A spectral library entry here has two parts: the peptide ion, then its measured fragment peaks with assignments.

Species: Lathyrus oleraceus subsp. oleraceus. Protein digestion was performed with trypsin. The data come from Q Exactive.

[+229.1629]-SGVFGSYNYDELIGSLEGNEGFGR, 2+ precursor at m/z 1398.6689
- 110.072 -- 818
- 112.087 -- 468 imm(R-NH3)
- 116.071 -- 513
- 120.081 -- 1388 imm(F)
- 122.609 -- 275
- 136.076 -- 1305 imm(Y)
- 151.398 -- 319
- 155.857 -- 399
- 158.092 -- 828 y1-NH3
- 163.857 -- 346
- 172.975 -- 386
- 173.150 -- 970
- 175.119 -- 1232 y1
- 177.174 -- 366
- 186.153 -- 1235
- 187.529 -- 367
- 188.160 -- 438
- 190.383 -- 391
- 202.082 -- 468
- 205.098 -- 555
- 211.143 -- 436
- 215.114 -- 505 y2-NH3
- 217.582 -- 387
- 228.665 -- 511
- 230.170 -- 6738 whole tag
- 251.103 -- 523
- 253.248 -- 10000
- 255.253 -- 6836
- 257.262 -- 5576
- 258.147 -- 482
- 259.269 -- 2944
- 261.812 -- 495
- 278.113 -- 773
- 283.103 -- 453
- 283.147 -- 439
- 289.207 -- 673 a1
- 317.202 -- 1986 b1
- 343.254 -- 540
- 346.230 -- 611 a2
- 359.885 -- 676
- 374.224 -- 5674 b2
- 423.658 -- 776
- 427.229 -- 696
- 436.231 -- 3188 y4
- 445.298 -- 4990 a3
- 473.259 -- 852
- 473.291 -- 6201 b3
- 592.367 -- 1501 a4
- 620.360 -- 1681 b4
- 654.462 -- 731
- 662.292 -- 942 y6-NH3
- 677.381 -- 2219 b5
- 736.338 -- 3677 y7
- 736.419 -- 1838 a6
- 753.171 -- 764
- 764.413 -- 1964 b6
- 765.314 -- 748
- 777.802 -- 711
- 812.711 -- 716
- 865.380 -- 958 y8
- 1097.481 -- 910
- 1107.333 -- 744
- 1122.521 -- 1536 y11
- 1176.865 -- 991
- 1204.590 -- 1004 b9
- 1208.450 -- 912
- 1256.674 -- 789
- 1477.729 -- 1161 y14
- 1569.125 -- 950
- 1755.450 -- 1232
- 1810.972 -- 1042
- 1971.403 -- 1321
- 2646.830 -- 1484
Conf.: confident